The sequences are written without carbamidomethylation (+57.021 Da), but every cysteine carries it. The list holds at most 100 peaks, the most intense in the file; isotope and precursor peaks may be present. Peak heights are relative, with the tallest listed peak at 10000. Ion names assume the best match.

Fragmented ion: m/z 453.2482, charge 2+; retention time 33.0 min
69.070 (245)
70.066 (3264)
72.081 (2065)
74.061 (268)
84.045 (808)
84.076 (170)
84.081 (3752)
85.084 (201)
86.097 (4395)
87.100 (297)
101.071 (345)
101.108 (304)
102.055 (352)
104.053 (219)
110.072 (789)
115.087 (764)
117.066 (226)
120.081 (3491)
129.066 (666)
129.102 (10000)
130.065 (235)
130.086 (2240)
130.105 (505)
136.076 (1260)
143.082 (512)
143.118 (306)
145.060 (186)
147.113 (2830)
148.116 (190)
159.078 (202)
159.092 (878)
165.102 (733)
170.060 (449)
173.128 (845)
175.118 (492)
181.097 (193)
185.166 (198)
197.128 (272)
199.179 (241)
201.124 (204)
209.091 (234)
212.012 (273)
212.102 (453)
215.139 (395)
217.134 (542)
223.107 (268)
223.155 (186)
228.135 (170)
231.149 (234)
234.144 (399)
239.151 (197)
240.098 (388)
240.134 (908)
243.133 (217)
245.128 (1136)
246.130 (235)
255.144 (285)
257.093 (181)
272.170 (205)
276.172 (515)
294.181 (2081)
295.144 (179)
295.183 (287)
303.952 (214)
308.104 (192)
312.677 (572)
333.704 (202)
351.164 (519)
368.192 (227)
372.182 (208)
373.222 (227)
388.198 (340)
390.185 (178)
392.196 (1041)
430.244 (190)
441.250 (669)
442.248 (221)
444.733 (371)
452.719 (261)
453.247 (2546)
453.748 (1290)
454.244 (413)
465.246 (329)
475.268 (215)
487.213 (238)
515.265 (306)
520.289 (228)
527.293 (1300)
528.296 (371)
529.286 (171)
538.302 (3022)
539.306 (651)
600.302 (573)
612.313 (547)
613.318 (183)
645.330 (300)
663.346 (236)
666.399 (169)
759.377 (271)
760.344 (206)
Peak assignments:
mz,ion
147.113,y_1
294.181,y_2
441.250,y_3
538.302,y_4
666.399,y_5
333.704,y_5++
240.098,b_2
368.192,b_3
465.246,b_4
612.313,b_5
759.377,b_6
129.102,y_1-H2O
130.086,y_1-NH3
276.172,y_2-H2O
520.289,y_4-H2O
351.164,b_3-NH3
84.045,a_1
212.102,a_2
444.733,p-NH3++
453.247,p++
373.222,KPF internal
392.196,PFF internal
70.066,imm. P
84.081,imm. K-NH3
101.071,imm. Q
101.108,imm. K
120.081,imm. F
85.084,imm. K-NH3 13C
130.105,y_1-H2O 13C
148.116,y_1 13C
295.183,y_2 13C
442.248,y_3 13C
453.748,p++ 13C
539.306,y_4 13C
613.318,b_5 13C
Possible peptides: {"[Gln->pyro-Glu]-QQKPFFK": "firm"}
Elemental formula: C45H64N10O10
Calculated mass: 904.4807 Da
Mass error: +1.3 ppm
Bonds covered: 5 of 6
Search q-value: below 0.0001

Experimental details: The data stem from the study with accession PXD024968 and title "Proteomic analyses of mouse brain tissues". The origin of the sample is Mus musculus. The digestion used trypsin. The spectra come from Q Exactive HF, and fragmentation was by HCD.